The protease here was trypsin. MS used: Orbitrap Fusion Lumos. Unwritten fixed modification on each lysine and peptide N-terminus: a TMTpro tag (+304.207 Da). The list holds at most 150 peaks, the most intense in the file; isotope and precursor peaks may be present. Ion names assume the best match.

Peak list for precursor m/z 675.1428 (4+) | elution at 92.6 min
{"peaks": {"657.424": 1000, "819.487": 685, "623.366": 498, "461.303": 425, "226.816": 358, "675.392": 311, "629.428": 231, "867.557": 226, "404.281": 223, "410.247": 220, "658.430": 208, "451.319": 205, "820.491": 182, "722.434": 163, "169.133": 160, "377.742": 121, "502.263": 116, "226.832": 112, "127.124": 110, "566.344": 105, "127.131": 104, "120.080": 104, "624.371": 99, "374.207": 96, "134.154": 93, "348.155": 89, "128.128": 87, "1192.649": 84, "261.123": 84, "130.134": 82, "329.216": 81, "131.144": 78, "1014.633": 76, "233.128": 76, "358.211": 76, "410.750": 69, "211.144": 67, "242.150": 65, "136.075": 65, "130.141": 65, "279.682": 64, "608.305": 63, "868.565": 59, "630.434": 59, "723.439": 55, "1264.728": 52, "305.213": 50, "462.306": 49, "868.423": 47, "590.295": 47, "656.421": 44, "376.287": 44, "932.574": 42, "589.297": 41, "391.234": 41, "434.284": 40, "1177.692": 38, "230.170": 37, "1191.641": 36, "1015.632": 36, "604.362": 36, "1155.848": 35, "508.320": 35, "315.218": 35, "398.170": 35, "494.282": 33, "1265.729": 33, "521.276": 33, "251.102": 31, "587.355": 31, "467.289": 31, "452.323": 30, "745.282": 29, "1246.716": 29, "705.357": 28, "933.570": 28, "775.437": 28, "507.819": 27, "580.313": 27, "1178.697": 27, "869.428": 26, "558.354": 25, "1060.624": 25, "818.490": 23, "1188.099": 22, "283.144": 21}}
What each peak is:
m/z 451.319: y1 +K
m/z 566.344: y2 +D
m/z 623.366: y3 +G
m/z 722.434: y4 +V
m/z 819.487: y5 +P
m/z 410.247: y5++
m/z 932.574: y6 +L
m/z 1060.624: y7 +Q
m/z 587.355: y8++ +L
m/z 404.281: b1 +V
m/z 461.303: b2 +G
m/z 558.354: b3 +P
m/z 657.424: b4 +V
m/z 867.557: b6 +PI
m/z 1014.633: b7 +F
m/z 1177.692: b8 +Y
m/z 1264.728: b9 +S
m/z 1246.716: b9-H2O
m/z 376.287: a1
m/z 629.428: a4
m/z 211.144: internal PI
m/z 233.128: internal PY-CO
m/z 242.150: internal LQ
m/z 251.102: internal YS
m/z 261.123: internal PY
m/z 348.155: internal YSP
m/z 358.211: internal PIF
m/z 374.207: internal PYL
m/z 398.170: internal FYS
m/z 502.263: internal PYLQ
m/z 521.276: internal PIFY
m/z 608.305: internal PIFYS
m/z 705.357: internal PIFYSP
m/z 120.080: immonium F
m/z 136.075: immonium Y
m/z 305.213: whole tag
m/z 127.124: reporter
m/z 127.131: reporter
m/z 128.128: reporter
m/z 130.134: reporter
m/z 130.141: reporter
m/z 131.144: reporter
m/z 134.154: reporter
m/z 410.750: y5++ isotope
m/z 452.323: y1 isotope
m/z 462.306: b2 isotope
m/z 624.371: y3 isotope
m/z 630.434: a4 isotope
m/z 658.430: b4 isotope
m/z 723.439: y4 isotope
m/z 820.491: y5 isotope
m/z 868.565: b6 isotope
m/z 933.570: y6 isotope
m/z 1015.632: b7 isotope
m/z 1178.697: b8 isotope
m/z 1265.729: b9 isotope
Proposed sequence: VGPVPIFYSPYLQLPVGDK
Estimated confidence: secure
Elemental formula: C118[13C]14H203N23[15N]4O32 | Monoisotopic mass: 2696.5439 Da | Share of listed intensity explained: 77% | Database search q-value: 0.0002 | Observed mass: 2696.542 Da | Order not shown by the fragments: P5-I6, P10-Y11